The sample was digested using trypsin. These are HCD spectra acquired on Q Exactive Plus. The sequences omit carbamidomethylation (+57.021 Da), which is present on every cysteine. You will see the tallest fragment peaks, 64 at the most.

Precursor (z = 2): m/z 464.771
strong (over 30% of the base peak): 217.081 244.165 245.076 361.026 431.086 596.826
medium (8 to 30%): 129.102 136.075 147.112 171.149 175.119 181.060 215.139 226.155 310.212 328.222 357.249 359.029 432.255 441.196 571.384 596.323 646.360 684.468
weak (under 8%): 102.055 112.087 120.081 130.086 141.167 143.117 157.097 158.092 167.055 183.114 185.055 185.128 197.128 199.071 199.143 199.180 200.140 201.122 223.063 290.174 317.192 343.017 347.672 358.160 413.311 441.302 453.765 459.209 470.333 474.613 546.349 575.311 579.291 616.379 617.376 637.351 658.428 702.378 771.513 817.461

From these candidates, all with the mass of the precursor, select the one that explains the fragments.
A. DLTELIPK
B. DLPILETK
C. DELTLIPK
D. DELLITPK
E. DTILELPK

C

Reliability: 99%
Fragment annotation: 102.055 -> imm. E; 129.102 -> y1-H2O; 130.086 -> y1-NH3; 147.112 -> y1; 197.128 -> LT-H2O internal; 215.139 -> LT internal; 217.081 -> a2; 226.155 -> y2-H2O; 244.165 -> y2; 245.076 -> b2; 310.212 -> LTL-H2O internal; 328.222 -> LTL internal; 357.249 -> y3; 358.160 -> b3; 441.196 -> b4-H2O; 459.209 -> b4; 470.333 -> y4; 571.384 -> y5; 684.468 -> y6